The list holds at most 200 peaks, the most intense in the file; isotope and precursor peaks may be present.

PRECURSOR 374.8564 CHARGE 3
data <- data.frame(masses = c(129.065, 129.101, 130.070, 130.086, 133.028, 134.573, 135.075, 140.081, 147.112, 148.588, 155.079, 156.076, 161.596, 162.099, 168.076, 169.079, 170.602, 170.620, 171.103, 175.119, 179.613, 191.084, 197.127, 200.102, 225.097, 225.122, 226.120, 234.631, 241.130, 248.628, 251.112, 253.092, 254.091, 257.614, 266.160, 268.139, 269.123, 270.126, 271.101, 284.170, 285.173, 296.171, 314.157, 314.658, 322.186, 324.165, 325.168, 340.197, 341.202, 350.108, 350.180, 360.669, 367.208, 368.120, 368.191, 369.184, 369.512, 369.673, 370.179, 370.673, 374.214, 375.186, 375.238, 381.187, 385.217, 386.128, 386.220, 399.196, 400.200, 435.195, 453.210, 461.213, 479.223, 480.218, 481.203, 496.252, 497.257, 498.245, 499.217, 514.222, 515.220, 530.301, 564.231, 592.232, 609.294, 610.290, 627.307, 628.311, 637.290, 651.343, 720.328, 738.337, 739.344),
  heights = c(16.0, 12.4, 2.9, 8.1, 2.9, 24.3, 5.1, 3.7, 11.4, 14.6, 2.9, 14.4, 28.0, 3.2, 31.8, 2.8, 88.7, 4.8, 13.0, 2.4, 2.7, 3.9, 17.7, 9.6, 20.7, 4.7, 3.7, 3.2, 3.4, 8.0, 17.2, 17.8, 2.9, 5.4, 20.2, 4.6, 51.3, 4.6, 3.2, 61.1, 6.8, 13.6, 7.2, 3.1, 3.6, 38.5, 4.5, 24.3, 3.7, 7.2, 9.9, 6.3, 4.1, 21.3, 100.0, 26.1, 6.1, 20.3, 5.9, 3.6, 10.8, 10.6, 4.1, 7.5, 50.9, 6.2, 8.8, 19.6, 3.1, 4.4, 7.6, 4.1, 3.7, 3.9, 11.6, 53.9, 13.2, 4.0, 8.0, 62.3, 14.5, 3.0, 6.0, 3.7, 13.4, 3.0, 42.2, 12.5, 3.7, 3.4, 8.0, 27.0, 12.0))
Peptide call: QGT[Dehydrated]VQLDDHK
How sure: probable
Precursor error: +0.7 ppm | Cleavages seen: 7 of 9 | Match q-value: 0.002 | Observed mass: 1121.547 Da | Order not shown by the fragments: Q1-T3
Peak assignments: y1 (147.112), y2 (284.170), y3 (399.196), y3²⁺ (200.102), y4 (514.222), y4²⁺ (257.614), y5 (627.307), y5²⁺ (314.157), b3 (269.123), b4 (368.191), b5 (496.252), y1-H2O (129.101), y1-NH3 (130.086), y2-H2O (266.160), y3-H2O (381.187), y5-H2O (609.294), y6-NH3 (738.337), y6-NH3²⁺ (369.673), b2-H2O (168.076), b3-H2O (251.112), b4-H2O (350.180), b5-NH3 (479.223), a3 (241.130), a4 (340.197), internal DH-CO (225.097), internal DH (253.092), internal DDH (368.120), internal LDDH (481.203), b2-H2O isotope (169.079), b3 isotope (270.126), y2 isotope (285.173), y5²⁺ isotope (314.658), a4 isotope (341.202), y3 isotope (400.200), b5 isotope (497.257), y5 isotope (628.311), y6-NH3 isotope (739.344)

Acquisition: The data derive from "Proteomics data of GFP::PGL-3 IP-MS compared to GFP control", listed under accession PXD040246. The biological material was derived from Caenorhabditis elegans. The sample: material: embryos; treatment: heat stress (26 °C); extract: GFP-Trap immunoprecipitation. The proteins had been digested by trypsin. Run on Orbitrap Exploris 480, fragmented with HCD.